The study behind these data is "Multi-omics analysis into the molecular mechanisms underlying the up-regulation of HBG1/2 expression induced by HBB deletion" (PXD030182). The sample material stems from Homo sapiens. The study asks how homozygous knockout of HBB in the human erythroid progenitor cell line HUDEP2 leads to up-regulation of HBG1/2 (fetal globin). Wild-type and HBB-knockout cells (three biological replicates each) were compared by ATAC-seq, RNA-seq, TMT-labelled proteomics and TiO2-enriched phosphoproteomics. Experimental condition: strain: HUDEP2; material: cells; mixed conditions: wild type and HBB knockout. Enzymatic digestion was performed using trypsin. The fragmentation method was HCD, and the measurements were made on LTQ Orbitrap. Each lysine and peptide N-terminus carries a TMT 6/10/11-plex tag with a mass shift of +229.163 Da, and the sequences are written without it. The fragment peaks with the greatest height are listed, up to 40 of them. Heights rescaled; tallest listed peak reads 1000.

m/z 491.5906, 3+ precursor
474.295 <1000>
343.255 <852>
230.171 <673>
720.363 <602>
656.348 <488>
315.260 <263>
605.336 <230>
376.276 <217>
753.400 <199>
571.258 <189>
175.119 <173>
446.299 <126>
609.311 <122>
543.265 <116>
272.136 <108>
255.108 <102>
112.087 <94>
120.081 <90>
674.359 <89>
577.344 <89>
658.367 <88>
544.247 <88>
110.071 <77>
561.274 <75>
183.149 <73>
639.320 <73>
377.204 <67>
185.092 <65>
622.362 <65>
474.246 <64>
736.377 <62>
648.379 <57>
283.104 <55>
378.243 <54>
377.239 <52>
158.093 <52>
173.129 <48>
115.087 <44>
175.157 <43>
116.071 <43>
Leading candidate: no peptide assigned
Precursor neutral mass: 1471.750 Da